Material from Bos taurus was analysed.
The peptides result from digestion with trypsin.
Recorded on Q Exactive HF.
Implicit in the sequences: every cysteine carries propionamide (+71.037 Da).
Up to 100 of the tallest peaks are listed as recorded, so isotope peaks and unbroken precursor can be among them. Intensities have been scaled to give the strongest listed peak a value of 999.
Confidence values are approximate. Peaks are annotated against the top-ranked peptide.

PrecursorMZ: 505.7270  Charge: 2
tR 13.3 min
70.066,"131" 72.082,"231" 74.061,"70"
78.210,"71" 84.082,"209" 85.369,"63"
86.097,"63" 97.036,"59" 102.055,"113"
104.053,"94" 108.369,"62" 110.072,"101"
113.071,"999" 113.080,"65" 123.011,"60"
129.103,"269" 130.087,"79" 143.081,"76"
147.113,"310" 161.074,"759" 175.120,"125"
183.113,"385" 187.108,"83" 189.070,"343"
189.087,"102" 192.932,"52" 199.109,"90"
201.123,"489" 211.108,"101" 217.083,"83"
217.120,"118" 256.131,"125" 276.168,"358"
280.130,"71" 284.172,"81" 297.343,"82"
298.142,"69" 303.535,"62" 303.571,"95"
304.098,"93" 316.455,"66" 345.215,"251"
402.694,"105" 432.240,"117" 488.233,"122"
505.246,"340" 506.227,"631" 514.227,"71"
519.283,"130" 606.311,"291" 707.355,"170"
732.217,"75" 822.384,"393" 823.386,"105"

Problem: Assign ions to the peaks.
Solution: 70.07 -> P immonium, 74.06 -> T immonium, 84.08 -> K-NH3 immonium, 104.05 -> M immonium, 129.10 -> y1-H2O, 130.09 -> y1-NH3, 147.11 -> y1, 161.07 -> a2, 189.07 -> b2, 304.10 -> b3, 345.22 -> y3, 402.69 -> y8-H2O++, 432.24 -> y4, 519.28 -> y5, 606.31 -> y6, 707.36 -> y7, 822.38 -> y8, 823.39 -> y8 M+1

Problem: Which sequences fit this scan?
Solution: GMDTSSSPTK
Probability: 0.99
Competing matches: -

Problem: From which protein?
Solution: Microtubule actin crosslinking factor 1 (MACF1, A0AAA9T0L5), residues 4487 to 4496.